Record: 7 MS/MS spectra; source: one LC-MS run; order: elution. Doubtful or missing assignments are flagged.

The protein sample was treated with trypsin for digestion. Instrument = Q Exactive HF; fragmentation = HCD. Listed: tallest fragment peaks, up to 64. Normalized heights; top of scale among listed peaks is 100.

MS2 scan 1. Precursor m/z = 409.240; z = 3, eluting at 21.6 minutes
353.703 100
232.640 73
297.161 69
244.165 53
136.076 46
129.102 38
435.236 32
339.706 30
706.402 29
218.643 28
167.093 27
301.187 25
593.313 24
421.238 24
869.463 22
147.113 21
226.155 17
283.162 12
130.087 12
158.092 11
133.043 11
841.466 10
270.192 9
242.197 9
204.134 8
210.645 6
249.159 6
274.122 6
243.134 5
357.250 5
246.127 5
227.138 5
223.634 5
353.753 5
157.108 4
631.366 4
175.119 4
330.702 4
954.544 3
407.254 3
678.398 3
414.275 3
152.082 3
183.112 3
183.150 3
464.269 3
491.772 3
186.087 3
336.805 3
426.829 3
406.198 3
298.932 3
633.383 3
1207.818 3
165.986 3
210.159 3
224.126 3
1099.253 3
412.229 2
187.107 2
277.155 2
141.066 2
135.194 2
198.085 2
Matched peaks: 147.11 = y1 +K; 244.17 = y2 +P; 357.25 = y3 +L; 270.19 = b2 +RI; 464.27 = b3 +H(cam); 232.64 = b3++; 593.31 = b4 +E; 297.16 = b4++; 706.40 = b5 +L; 353.70 = b5++; 869.46 = b6 +Y; 435.24 = b6++; 491.77 = b7++ +L; 129.10 = y1-H2O; 130.09 = y1-NH3; 226.16 = y2-H2O; 227.14 = y2-NH3; 223.63 = b3-H2O++; 224.13 = b3-NH3++; 242.20 = a2; 841.47 = a6; 243.13 = internal EL; 249.16 = internal LY-CO; 277.16 = internal LY; 406.20 = internal ELY; 136.08 = imm Y
Likeliest peptide: RIH(cam)ELYLPK [80%]; alternatively RIHE(cam)LYLPK [10%]
The fragments leave the site open.

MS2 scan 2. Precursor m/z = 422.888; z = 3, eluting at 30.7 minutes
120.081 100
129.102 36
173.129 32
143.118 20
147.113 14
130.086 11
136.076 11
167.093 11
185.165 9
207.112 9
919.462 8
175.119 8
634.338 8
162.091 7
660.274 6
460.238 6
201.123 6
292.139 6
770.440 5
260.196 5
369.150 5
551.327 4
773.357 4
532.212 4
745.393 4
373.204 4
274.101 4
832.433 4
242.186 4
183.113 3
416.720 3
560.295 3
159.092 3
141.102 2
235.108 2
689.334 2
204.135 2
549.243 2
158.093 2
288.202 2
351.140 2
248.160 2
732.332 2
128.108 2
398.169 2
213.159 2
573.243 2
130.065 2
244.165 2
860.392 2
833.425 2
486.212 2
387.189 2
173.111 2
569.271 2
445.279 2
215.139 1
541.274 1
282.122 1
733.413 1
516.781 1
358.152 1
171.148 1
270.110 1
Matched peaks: 147.11 = y1 +K; 260.20 = y2 +L; 551.33 = y4 +YQ; 745.39 = y5 +H(cam); 373.20 = y5++; 832.43 = y6 +S; 416.72 = y6++; 919.46 = y7 +S; 460.24 = y7++; 516.78 = y8++ +I; 560.30 = y9++ +S; 235.11 = b2 +FS; 129.10 = y1-H2O; 130.09 = y1-NH3; 242.19 = y2-H2O; 207.11 = a2; 173.13 = internal SI-CO; 183.11 = internal SI-H2O; 201.12 = internal SI; 282.12 = internal SH(cam); 351.14 = internal SSH(cam)-H2O; 358.15 = internal H(cam)Y; 369.15 = internal SSH(cam); 486.21 = internal H(cam)YQ; 532.21 = internal SSH(cam)Y; 573.24 = internal SH(cam)YQ; 120.08 = imm F; 136.08 = imm Y
Likeliest peptide: FSISSH(cam)YQLK [75%]

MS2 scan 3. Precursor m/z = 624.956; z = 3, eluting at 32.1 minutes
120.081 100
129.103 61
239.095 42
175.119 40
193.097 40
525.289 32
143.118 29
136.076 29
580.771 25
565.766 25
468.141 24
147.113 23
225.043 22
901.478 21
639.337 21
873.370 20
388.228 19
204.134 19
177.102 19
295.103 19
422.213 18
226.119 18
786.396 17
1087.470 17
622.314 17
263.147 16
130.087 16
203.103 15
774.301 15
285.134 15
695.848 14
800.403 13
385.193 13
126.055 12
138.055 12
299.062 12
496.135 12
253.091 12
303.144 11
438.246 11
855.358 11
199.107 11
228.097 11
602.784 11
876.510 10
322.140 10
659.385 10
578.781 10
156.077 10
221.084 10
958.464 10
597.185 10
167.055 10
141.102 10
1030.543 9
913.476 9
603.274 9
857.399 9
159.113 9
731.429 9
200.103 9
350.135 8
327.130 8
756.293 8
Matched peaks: nothing assigned
Likeliest peptide: no peptide assigned

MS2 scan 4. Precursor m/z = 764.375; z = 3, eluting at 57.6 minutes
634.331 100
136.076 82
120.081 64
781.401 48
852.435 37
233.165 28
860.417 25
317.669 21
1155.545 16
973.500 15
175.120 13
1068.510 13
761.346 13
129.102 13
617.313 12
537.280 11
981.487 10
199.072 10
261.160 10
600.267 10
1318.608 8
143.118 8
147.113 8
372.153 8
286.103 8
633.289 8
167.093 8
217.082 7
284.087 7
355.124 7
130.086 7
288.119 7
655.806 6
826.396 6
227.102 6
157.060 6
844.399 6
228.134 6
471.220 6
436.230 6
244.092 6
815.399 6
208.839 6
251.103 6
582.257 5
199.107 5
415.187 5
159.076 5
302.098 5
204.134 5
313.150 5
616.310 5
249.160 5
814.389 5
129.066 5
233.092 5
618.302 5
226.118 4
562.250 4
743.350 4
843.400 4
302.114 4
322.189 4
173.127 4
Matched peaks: 175.12 = y1 +R; 322.19 = y2 +F; 436.23 = y3 +N; 537.28 = y4 +T; 634.33 = y5 +P; 317.67 = y5++; 781.40 = y6 +F; 852.44 = y7 +A; 981.49 = y8 +E; 1068.51 = y9 +S; 1155.55 = y10 +S; 1318.61 = y11 +Y; 261.16 = b2 +FI; 562.25 = b4 +ED(cam); 633.29 = b5 +A; 761.35 = b6 +Q; 860.42 = b7 +V; 973.50 = b8 +L; 233.17 = a2; 199.07 = internal SE-H2O; 199.11 = internal PT; 217.08 = internal SE; 228.13 = internal QV; 233.09 = internal YS-H2O; 244.09 = internal D(cam)A; 251.10 = internal YS; 284.09 = internal ED(cam)-H2O; 288.12 = internal SEA; 302.10 = internal ED(cam); 313.15 = internal PTN; 372.15 = internal D(cam)AQ; 471.22 = internal D(cam)AQV; 120.08 = imm F; 136.08 = imm Y
Likeliest peptide: FIED(cam)AQVLYSSEAFPTNFR [40%]; alternatively FIE(cam)DAQVLYSSEAFPTNFR [30%]
The fragments leave the site open.

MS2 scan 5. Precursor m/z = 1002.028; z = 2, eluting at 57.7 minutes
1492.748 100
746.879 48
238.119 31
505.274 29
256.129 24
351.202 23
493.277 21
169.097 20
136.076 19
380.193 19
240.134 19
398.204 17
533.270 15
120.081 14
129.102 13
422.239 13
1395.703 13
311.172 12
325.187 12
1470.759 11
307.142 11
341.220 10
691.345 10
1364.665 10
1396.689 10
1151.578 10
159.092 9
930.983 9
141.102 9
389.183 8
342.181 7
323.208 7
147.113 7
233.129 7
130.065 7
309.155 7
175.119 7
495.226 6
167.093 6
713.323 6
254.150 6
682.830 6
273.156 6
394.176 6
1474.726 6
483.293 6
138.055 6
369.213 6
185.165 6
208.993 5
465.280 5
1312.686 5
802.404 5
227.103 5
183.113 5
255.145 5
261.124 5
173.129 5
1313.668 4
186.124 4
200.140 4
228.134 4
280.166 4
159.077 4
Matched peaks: 147.11 = y1 +K; 307.14 = y2 +C(cam); 394.18 = y3 +S; 495.23 = y4 +T; 691.35 = y6 +PV; 1151.58 = y10; 1395.70 = y12 +PF; 1492.75 = y13 +P; 746.88 = y13++; 930.98 = y17++; 240.13 = b3 +AAP; 311.17 = b4 +A; 398.20 = b5 +S; 1312.69 = b13; 129.10 = y1-H2O; 1474.73 = y13-H2O; 380.19 = b5-H2O; 493.28 = b6-H2O; 141.10 = internal AP-CO; 159.08 = internal AS; 169.10 = internal AP; 238.12 = internal PAS-H2O; 256.13 = internal PAS; 342.18 = internal PPF; 369.21 = internal PASI; 120.08 = imm F
Likeliest peptide: AAPASIPPFPVLEPVTSC(cam)K, carrying a sodium ion in place of a proton (+21.982 Da) at an undetermined site [90%]

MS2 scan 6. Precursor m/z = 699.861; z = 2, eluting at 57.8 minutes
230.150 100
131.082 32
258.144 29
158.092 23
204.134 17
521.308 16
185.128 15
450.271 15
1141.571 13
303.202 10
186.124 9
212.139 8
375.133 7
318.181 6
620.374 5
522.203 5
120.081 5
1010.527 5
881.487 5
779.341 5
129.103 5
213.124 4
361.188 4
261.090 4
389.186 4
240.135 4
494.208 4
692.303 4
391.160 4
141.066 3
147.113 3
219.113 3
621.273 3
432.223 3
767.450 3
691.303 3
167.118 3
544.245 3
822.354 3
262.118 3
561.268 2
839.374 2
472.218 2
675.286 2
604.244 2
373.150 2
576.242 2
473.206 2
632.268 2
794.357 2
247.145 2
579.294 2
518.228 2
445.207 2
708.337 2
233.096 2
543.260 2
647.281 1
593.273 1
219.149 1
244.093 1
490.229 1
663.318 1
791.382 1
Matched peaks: 147.11 = y1 +K; 204.13 = y2 +G; 303.20 = y3 +V; 450.27 = y4 +F; 521.31 = y5 +A; 620.37 = y6 +V; 767.45 = y7 +F; 881.49 = y8 +N; 1010.53 = y9 +E; 1141.57 = y10 +M; 258.14 = b2 +(cam)-TV; 389.19 = b3 +M; 518.23 = b4 +E; 632.27 = b5 +N; 779.34 = b6 +F; 129.10 = y1-H2O; 186.12 = y2-H2O; 240.14 = b2-H2O; 131.08 = a1; 230.15 = a2; 361.19 = a3; 490.23 = a4; 219.11 = internal AF; 219.15 = internal FV-CO; 233.10 = internal ME-CO; 244.09 = internal EN; 247.15 = internal FV; 261.09 = internal ME; 262.12 = internal NF; 318.18 = internal FVA; 373.15 = internal ENF-H2O; 375.13 = internal MEN; 391.16 = internal ENF; 432.22 = internal NFVA; 522.20 = internal MENF; 120.08 = imm F
Likeliest peptide: (cam)-TVMENFVAFVGK [70%]

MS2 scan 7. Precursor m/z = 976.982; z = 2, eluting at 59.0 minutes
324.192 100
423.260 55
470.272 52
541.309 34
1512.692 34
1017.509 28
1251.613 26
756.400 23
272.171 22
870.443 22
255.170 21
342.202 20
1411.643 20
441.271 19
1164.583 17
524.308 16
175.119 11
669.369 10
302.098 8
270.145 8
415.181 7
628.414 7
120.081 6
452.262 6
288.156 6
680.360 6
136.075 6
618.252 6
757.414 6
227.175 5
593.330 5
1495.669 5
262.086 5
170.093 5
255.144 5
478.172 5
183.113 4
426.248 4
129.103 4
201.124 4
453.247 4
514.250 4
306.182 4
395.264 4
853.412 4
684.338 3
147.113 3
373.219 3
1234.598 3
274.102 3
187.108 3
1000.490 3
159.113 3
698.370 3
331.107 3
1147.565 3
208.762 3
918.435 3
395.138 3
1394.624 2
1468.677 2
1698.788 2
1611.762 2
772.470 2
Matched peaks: 175.12 = y1 +R; 272.17 = y2 +P; 373.22 = y3 +T; 470.27 = y4 +P; 541.31 = y5 +A; 669.37 = y6 +Q; 756.40 = y7 +S; 870.44 = y8 +N; 1017.51 = y9 +F; 1164.58 = y10 +F; 1251.61 = y11 +S; 1411.64 = y12 +C(cam); 1512.69 = y13 +T; 1611.76 = y14 +V; 1698.79 = y15 +S; 255.17 = b2 +(fo)-II; 342.20 = b3 +S; 441.27 = b4 +V; 255.14 = y2-NH3; 452.26 = y4-H2O; 453.25 = y4-NH3; 853.41 = y8-NH3; 1000.49 = y9-NH3; 1495.67 = y13-NH3; 324.19 = b3-H2O; 423.26 = b4-H2O; 524.31 = b5-H2O; 684.34 = b6-H2O; 918.44 = b8-H2O; 227.18 = a2; 159.11 = internal SV-CO; 183.11 = internal IS-H2O; 187.11 = internal SV; 201.12 = internal IS; 262.09 = internal TC(cam); 270.15 = internal APT; 288.16 = internal SVT; 395.14 = internal C(cam)SF; 120.08 = imm F
Likeliest peptide: (fo)-IISVTC(cam)SFFNSQAPTPR [90%]